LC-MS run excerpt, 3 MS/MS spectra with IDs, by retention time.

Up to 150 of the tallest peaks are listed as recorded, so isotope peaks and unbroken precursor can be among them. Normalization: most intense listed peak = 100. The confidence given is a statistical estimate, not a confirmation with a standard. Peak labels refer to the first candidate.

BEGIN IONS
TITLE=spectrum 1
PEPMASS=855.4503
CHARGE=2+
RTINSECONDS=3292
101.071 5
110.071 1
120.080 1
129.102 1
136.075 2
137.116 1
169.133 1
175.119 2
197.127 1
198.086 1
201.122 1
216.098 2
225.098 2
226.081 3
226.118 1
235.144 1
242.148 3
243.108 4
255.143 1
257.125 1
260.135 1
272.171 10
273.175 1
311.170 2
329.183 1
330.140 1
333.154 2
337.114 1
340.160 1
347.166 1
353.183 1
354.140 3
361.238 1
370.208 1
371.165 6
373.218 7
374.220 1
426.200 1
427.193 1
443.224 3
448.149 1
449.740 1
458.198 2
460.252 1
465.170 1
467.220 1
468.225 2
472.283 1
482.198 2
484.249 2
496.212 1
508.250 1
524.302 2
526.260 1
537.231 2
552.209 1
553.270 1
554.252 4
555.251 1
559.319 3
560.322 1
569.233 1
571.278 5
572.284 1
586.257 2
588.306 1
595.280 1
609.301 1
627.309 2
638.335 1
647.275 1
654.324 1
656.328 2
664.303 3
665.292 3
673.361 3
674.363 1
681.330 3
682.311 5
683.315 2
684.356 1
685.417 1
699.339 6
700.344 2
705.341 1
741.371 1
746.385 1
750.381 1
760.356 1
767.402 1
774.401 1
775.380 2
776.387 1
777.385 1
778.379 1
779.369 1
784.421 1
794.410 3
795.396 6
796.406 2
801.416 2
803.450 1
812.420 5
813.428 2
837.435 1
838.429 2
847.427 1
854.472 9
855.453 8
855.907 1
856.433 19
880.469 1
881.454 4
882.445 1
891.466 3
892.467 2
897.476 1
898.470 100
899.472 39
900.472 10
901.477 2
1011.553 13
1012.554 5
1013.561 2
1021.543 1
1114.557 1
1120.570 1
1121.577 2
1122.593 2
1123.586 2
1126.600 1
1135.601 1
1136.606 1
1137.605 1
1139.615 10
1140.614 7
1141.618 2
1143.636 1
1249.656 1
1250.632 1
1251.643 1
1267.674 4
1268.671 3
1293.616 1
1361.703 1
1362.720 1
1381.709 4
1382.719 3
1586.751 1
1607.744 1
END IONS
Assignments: {"175.12": "y1", "272.17": "y2", "373.22": "y3", "472.28": "y4", "559.32": "y5", "673.36": "y6", "801.42": "y7", "898.47": "y8", "449.74": "y8++", "1011.55": "y9", "1139.62": "y10", "1267.67": "y11", "1381.71": "y12", "201.12": "b2", "329.18": "b3", "443.22": "b4", "571.28": "b5", "699.34": "b6", "812.42": "b7", "255.14": "y2-NH3", "656.33": "y6-NH3", "880.47": "y8-H2O", "881.45": "y8-NH3", "1122.59": "y10-NH3", "1249.66": "y11-H2O", "1250.63": "y11-NH3", "746.39": "y13-H2O++", "311.17": "b3-H2O", "426.20": "b4-NH3", "553.27": "b5-H2O", "554.25": "b5-NH3", "681.33": "b6-H2O", "682.31": "b6-NH3", "794.41": "b7-H2O", "795.40": "b7-NH3", "891.47": "b8-H2O", "198.09": "int(SQ-H2O)", "216.10": "int(SQ)", "226.12": "int(PQ)", "242.15": "int(QI)", "243.11": "int(QN)", "257.13": "int(QQ)", "330.14": "int(SQN)", "340.16": "int(PQN)", "370.21": "int(QQI)", "371.17": "int(QNQ)", "427.19": "int(PQNS)", "458.20": "int(SQNQ)", "484.25": "int(NQQI)", "526.26": "int(PQNSV)", "627.31": "int(PQNSVT)", "101.07": "immonium Q", "273.18": "y2 isotope", "374.22": "y3 isotope", "555.25": "b5-NH3 isotope", "560.32": "y5 isotope", "572.28": "b5 isotope", "674.36": "y6 isotope", "683.32": "b6-NH3 isotope", "700.34": "b6 isotope", "796.41": "b7-NH3 isotope", "813.43": "b7 isotope", "892.47": "b8-H2O isotope", "899.47": "y8 isotope", "900.47": "y8 2nd isotope", "901.48": "y8 3rd isotope", "1012.55": "y9 isotope", "1013.56": "y9 2nd isotope", "1123.59": "y10-NH3 isotope", "1140.61": "y10 isotope", "1141.62": "y10 2nd isotope", "1251.64": "y11-NH3 isotope", "1268.67": "y11 isotope", "1382.72": "y12 isotope"}
Proposed peptide: LSQNQQIPQNSVTPR, probability 0.99

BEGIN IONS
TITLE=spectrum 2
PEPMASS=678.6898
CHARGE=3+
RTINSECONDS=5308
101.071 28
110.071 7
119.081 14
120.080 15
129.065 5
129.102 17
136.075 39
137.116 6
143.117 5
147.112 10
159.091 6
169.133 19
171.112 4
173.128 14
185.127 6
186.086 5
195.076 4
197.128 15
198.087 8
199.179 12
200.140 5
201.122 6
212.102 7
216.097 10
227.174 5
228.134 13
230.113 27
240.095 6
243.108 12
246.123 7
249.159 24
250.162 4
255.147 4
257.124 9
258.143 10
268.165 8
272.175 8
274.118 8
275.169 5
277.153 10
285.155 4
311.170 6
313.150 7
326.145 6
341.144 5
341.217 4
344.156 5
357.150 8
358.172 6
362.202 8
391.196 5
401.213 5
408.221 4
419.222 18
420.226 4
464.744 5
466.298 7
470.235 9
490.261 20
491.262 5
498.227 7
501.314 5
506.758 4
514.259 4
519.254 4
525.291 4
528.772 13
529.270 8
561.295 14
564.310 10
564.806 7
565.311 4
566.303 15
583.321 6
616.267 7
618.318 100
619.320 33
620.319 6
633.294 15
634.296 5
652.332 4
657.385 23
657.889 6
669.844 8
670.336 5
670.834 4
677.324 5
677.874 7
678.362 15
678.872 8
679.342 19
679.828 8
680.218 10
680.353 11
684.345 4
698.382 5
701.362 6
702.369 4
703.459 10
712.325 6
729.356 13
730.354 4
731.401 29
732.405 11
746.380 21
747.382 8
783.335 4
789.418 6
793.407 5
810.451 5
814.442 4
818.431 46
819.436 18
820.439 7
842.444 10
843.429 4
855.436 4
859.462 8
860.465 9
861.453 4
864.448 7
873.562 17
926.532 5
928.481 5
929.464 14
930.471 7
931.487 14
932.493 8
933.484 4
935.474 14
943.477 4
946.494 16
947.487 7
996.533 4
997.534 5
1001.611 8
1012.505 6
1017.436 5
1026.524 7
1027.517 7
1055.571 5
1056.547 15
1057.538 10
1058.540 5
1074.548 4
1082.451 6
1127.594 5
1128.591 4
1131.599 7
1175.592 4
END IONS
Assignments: {"147.11": "y1", "275.17": "y2", "362.20": "y3", "419.22": "y4", "490.26": "y5", "561.30": "y6", "618.32": "y7", "731.40": "y8", "818.43": "y9", "946.49": "y10", "1074.55": "y11", "1175.59": "y12", "277.15": "b2", "391.20": "b3", "519.25": "b4", "633.29": "b5", "746.38": "b6", "859.46": "b7", "129.10": "y1-H2O", "258.14": "y2-NH3", "401.21": "y4-H2O", "928.48": "y10-H2O", "929.46": "y10-NH3", "464.74": "y10-H2O++", "1056.55": "y11-H2O", "528.77": "y11-H2O++", "616.27": "b5-NH3", "729.36": "b6-NH3", "842.44": "b7-NH3", "943.48": "b8-NH3", "249.16": "a2", "491.26": "a4", "129.07": "int(GA)", "143.12": "int(IG-CO)", "171.11": "int(IG)", "173.13": "int(SI-CO)", "198.09": "int(QS-H2O)", "199.18": "int(LL-CO)", "200.14": "int(NL-CO)", "201.12": "int(SI)", "212.10": "int(TQ-H2O)", "216.10": "int(QS)", "227.17": "int(LL)", "228.13": "int(NL)", "230.11": "int(TQ)", "243.11": "int(NQ)", "257.12": "int(QQ)", "326.15": "int(QQS-H2O)", "341.22": "int(NLL)", "344.16": "int(QQS)", "357.15": "int(NQN)", "358.17": "int(TQQ)", "470.24": "int(NQNL)", "101.07": "immonium Q", "136.08": "immonium Y", "250.16": "a2 isotope", "420.23": "y4 isotope", "529.27": "y11-H2O++ isotope", "619.32": "y7 isotope", "620.32": "y7 2nd isotope", "634.30": "b5 isotope", "730.35": "b6-NH3 isotope", "732.41": "y8 isotope", "747.38": "b6 isotope", "819.44": "y9 isotope", "820.44": "y9 2nd isotope", "930.47": "y10-NH3 isotope"}
Proposed peptide: LYNQNLLTQQSIGAAGSQK, probability 0.99

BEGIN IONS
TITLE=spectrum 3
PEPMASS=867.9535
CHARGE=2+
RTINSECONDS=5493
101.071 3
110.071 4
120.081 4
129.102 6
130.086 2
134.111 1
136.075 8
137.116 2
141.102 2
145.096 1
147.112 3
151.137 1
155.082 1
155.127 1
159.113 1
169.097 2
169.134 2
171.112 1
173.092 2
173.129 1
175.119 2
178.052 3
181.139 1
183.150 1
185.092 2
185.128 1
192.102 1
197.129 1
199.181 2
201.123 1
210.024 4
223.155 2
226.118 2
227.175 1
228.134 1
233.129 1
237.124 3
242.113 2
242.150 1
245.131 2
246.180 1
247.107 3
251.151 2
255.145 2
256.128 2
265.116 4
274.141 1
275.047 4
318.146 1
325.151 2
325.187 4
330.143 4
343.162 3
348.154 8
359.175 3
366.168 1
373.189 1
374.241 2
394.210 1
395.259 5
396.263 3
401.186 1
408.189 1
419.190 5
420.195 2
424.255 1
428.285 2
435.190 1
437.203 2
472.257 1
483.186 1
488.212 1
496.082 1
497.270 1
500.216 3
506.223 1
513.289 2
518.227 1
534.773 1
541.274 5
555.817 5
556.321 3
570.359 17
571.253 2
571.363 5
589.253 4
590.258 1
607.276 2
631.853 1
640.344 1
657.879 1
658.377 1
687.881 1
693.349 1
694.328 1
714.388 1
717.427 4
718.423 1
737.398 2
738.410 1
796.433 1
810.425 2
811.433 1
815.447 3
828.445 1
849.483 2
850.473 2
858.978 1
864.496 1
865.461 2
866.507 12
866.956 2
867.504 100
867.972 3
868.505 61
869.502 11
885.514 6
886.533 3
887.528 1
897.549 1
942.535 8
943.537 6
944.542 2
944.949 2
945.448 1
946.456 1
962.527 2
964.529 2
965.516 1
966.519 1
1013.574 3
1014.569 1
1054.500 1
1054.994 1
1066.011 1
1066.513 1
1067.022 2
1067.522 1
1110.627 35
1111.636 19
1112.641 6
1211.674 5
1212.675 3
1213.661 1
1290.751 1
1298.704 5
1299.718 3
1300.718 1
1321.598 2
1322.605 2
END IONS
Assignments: {"147.11": "y1", "246.18": "y2", "374.24": "y3", "570.36": "y5", "717.43": "y6", "885.51": "y8", "942.54": "y9", "1013.57": "y10", "1110.63": "y11", "555.82": "y11++", "1211.67": "y12", "1298.70": "y13", "265.12": "b2", "366.17": "b3", "437.20": "b4", "129.10": "y1-H2O", "130.09": "y1-NH3", "247.11": "b2-H2O", "348.15": "b3-H2O", "419.19": "b4-H2O", "506.22": "b5-H2O", "607.28": "b6-H2O", "237.12": "a2", "141.10": "int(PA-CO)", "145.10": "int(TA-CO)", "155.08": "int(GP)", "169.10": "int(PA)", "169.13": "int(PV-CO)", "173.09": "int(TA)", "197.13": "int(PV)", "226.12": "int(PAG)", "228.13": "int(VQ)", "256.13": "int(TTA-H2O)", "274.14": "int(TTA)", "325.19": "int(PVQ)", "373.19": "int(GPAF)", "394.21": "int(PAGPA)", "424.26": "int(PVQV)", "472.26": "int(FPVQ)", "541.27": "int(PAGPAF)", "640.34": "int(PAFPVQ)", "101.07": "immonium Q", "120.08": "immonium F", "136.08": "immonium Y", "420.20": "b4-H2O isotope", "556.32": "y11++ isotope", "571.36": "y5 isotope", "718.42": "y6 isotope", "943.54": "y9 isotope", "944.54": "y9 2nd isotope", "1014.57": "y10 isotope", "1111.64": "y11 isotope", "1112.64": "y11 2nd isotope", "1212.68": "y12 isotope", "1299.72": "y13 isotope", "1300.72": "y13 2nd isotope"}
Proposed peptide: YTTASTPAGPAFPVQVK, probability 0.99

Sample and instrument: The sample was sourced from Homo sapiens. Subcellular fractionation (cytosol, nucleus, chromatin); SILAC light/medium/heavy mixed 1:1:1; methanol/chloroform precipitation; Lys-C/trypsin digestion; peptide fractionation into 12 fractions; EASY nLC-II C18 100 min gradient; Q Exactive top-10 HCD DDA. Recorded for this sample: material: cultured cells; method: SILAC triplex (light, medium, heavy), Q Exactive HCD DDA; mixed cell types: embryonic stem cells, embryonic stem cell-derived MSC, bone marrow-derived MSC; extract: chromatin-bound protein fraction; fraction: 12. The data were collected using HCD fragmentation.